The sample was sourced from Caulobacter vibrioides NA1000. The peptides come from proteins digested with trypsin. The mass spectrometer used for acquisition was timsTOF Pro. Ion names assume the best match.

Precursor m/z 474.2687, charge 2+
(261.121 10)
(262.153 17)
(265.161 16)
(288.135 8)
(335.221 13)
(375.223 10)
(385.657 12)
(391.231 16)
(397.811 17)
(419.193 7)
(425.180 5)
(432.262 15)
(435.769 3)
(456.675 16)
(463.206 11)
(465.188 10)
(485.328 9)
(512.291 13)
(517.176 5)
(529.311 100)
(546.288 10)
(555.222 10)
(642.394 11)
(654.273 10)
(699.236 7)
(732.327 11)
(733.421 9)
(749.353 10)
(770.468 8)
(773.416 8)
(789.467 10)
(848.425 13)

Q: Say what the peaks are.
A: 262.153 y2; 265.161 y5^2+; 288.135 b3-H2O; 432.262 y4; 512.291 y5-NH3; 529.311 y5; 642.394 y6; 773.416 b8; 789.467 y7

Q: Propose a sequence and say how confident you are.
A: ASFLPGLSR (almost certain, 99%)

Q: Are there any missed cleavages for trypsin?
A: None present.

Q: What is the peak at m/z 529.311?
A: The identity of the m/z 529.311 peak is y5: the last 5 residues (PGLSR), charge 1+.